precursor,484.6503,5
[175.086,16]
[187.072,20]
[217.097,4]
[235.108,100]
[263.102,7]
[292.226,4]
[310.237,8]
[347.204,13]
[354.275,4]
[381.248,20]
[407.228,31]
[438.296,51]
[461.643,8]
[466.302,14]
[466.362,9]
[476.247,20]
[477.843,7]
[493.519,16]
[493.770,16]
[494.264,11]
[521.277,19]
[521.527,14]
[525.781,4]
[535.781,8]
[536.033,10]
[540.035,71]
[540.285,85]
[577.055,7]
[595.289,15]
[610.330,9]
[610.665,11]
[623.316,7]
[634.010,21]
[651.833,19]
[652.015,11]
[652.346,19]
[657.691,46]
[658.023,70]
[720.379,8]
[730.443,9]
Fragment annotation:
347.204  y3 +TAR
476.247  y4 +E
623.316  y5 +F
494.264  y8++ +RHA
595.289  y10++ +SD
651.833  y11++ +L
610.330  y15+++
634.010  y16+++ +A
657.691  y17+++ +A
461.643  y20^5 +FGE
263.102  b2 +DF
235.108  a2
610.665  y15+++ 13C
658.023  y17+++ 13C
Best candidate: DFGEAAKREILSDRHAFETAR 0.99
Modified residues: none | Error: +4.6 ppm | Source protein: Serine/threonine-protein phosphatase 1 regulatory subunit 10 (PPP1R10, Q96QC0) | Position in protein: 428-448

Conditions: Material from Homo sapiens was analysed. Experimental condition: strain: U2OS; extract: His10-SUMO-2 conjugate purification (denaturing). Peptides were produced with trypsin as the protease. Acquired with HCD fragmentation.